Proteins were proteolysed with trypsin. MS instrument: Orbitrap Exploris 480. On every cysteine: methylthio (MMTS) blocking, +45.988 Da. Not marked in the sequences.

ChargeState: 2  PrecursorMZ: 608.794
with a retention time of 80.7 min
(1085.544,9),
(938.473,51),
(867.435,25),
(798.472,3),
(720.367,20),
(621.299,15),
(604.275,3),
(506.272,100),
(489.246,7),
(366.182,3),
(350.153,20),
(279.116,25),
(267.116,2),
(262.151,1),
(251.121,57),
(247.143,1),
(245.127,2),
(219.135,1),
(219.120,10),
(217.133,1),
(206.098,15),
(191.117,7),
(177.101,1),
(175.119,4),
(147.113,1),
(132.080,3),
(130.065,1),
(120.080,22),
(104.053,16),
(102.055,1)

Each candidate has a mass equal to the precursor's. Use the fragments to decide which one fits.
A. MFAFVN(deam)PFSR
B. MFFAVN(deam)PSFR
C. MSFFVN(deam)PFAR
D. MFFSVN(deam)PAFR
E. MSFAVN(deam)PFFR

A

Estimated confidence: 0.99
Peak labels:
y4	506.272
a2	251.121
y8	938.473
b2	279.116
y7	867.435
F immonium	120.080
b3	350.153
y6	720.367
M immonium	104.053
y5	621.299
y9	1085.544
y4-NH3	489.246
y1	175.119
internal-FAF	366.182
y5-NH3	604.275
y2-NH3	245.127
y2	262.151
internal-FV	247.143